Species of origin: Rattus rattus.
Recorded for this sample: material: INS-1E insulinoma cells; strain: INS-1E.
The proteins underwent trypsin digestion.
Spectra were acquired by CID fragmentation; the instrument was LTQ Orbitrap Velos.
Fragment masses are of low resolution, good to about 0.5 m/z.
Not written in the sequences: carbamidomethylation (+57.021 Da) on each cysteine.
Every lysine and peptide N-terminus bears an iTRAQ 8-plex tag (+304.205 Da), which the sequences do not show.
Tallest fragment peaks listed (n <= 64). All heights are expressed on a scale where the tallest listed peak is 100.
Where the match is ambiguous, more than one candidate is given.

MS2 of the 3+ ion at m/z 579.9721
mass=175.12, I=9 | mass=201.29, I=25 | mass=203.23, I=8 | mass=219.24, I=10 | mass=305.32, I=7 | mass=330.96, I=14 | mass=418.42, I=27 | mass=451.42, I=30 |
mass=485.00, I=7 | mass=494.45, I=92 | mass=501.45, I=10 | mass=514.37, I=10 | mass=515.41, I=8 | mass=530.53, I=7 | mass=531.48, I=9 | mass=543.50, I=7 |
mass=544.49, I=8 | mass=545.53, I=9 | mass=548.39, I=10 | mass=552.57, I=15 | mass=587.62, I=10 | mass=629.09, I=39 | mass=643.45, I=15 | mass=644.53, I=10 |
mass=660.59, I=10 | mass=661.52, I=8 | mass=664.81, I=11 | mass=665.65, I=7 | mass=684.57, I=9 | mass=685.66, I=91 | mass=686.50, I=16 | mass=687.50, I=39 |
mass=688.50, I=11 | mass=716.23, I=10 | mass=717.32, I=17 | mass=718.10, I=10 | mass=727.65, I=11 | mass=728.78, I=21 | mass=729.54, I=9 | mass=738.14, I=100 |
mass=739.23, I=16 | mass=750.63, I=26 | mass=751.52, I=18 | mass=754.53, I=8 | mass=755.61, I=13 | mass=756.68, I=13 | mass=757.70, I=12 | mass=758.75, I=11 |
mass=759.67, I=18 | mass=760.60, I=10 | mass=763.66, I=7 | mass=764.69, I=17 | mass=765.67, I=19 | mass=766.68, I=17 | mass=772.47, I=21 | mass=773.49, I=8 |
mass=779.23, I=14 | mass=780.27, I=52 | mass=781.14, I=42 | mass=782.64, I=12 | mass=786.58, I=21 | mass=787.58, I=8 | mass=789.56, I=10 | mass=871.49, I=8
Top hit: LM(ox)ADVVEEEARR
Certainty: very strong
Chemical formula: C65[13C]7H124N21[15N]O25S
Calculated mass: 1736.9034 Da
Explained intensity: 14%
Backbone bonds with an ion: 5 of 11
Observed mass: 1736.894 Da
Residues the ladder does not order: A3-D4, E7-R11
Peak identities: 175.12: y1, 418.42: b1, 494.45: y8++, 587.62: y10++, 782.64: b11++, 789.56: y6, 871.49: y7-NH3